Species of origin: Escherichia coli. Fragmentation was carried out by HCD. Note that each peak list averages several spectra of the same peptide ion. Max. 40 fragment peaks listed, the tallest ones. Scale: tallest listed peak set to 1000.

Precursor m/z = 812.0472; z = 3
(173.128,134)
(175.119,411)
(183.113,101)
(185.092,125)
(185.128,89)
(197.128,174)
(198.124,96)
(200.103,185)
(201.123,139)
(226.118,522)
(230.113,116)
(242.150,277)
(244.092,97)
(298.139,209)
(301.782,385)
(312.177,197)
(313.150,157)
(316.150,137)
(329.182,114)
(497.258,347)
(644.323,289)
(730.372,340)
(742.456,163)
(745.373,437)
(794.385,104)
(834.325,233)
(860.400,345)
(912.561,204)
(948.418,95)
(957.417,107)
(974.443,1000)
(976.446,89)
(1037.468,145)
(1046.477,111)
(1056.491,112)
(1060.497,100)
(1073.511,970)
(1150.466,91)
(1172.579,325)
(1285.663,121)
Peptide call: LSDPQSYDGGELVVNDTFGQHR
Estimated probability: 99%
Calculated mass: 2433.1197 Da
Matched intensity: 67%
Backbone bonds with an ion: 12 of 21
From protein: PKHD-type hydroxylase YbiX (ybiX, P75779)
Taxon: Escherichia coli
Order not fixed by the main ion series: L1-S2, P4-E11, G19-Q20
What each peak is: 175.119 y1, 312.177 y2, 497.258 y4, 644.323 y5, 745.373 y6, 860.400 y7, 974.443 y8, 1073.511 y9, 1172.579 y10, 1285.663 y11, 201.123 b2, 316.150 b3, 957.417 y8-NH3, 1056.491 y9-NH3, 183.113 b2-H2O, 298.139 b3-H2O, 173.128 a2, 198.124 internal PQ-CO, 226.118 internal PQ, 244.092 internal GGE, 313.150 internal PQS